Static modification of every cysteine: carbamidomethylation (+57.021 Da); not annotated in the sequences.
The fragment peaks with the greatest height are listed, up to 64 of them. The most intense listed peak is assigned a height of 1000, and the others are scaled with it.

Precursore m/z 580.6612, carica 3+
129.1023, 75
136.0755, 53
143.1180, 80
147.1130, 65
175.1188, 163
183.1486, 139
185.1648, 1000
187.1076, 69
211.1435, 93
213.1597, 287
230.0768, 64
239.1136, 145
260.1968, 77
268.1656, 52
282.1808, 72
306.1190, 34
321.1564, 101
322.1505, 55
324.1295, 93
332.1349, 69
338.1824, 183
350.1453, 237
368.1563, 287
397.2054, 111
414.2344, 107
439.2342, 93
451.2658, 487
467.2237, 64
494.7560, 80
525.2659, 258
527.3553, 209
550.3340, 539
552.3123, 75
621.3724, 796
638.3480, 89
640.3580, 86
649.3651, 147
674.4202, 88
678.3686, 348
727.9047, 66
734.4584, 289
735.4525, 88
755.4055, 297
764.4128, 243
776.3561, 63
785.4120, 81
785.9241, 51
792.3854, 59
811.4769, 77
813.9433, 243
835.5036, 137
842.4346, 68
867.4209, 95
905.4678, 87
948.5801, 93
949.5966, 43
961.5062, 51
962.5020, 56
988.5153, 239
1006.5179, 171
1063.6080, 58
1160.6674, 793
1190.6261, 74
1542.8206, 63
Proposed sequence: LVETHPDLTLAVLYR
Conf.: secure, 99%
Modifications: none | Chemical formula: C80H130N20O23 | Precursor error: +0.0 ppm | Intensity explained: 70% | From protein: Vitellogenin (PSYICH_LOCUS4159, A0A9P0GA57)
Peak annotations: [(185.1648, "a2"), (621.3724, "y5"), (1160.6674, "y10"), (550.3340, "y4"), (451.2658, "y3"), (755.4055, "y13-18^2"), (734.4584, "y6"), (368.1563, "int. ETH"), (213.1597, "b2"), (764.4128, "y13^2"), (813.9433, "y14^2"), (988.5153, "b9-18"), (350.1453, "int. HPD"), (338.1824, "y2"), (1006.5179, "b9"), (175.1188, "y1"), (649.3651, "y11^2"), (239.1136, "int. TH"), (835.5036, "y7"), (321.1564, "y2-17"), (948.5801, "y8"), (905.4678, "b8"), (640.3580, "y11-18^2"), (494.7560, "b9-18^2"), (1190.6261, "b11"), (467.2237, "int. VETH"), (792.3854, "b7"), (1063.6080, "y9"), (136.0755, "imm Y")]

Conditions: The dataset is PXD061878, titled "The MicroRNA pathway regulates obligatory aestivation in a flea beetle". Sample species: Psylliodes chrysocephalus. For digestion, trypsin was used. Fragmentation was carried out by HCD, with Q Exactive as the instrument.